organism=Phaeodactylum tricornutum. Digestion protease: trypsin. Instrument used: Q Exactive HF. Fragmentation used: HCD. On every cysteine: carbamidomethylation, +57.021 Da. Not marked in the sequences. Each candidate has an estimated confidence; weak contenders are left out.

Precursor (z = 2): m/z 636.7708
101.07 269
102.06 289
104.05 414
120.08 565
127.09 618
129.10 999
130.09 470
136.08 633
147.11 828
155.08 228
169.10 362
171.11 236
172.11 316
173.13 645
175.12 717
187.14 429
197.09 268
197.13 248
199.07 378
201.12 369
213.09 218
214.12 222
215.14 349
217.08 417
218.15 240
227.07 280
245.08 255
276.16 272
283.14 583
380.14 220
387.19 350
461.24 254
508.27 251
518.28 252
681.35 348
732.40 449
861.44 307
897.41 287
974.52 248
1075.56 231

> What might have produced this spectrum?
EDMSEYLEEK
ID confidence: high

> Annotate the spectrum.
  147.11 y1
  276.16 y2
  518.28 y4
  681.35 y5
  897.41 y7
  245.08 b2
  129.10 y1-H2O
  130.09 y1-NH3
  387.19 y3-H2O
  227.07 b2-H2O
  102.06 a1
  217.08 a2
  380.14 internal SEY
  104.05 immonium M
  136.08 immonium Y

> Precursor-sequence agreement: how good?
Expected m/z 636.7687; deviation +3.4 ppm.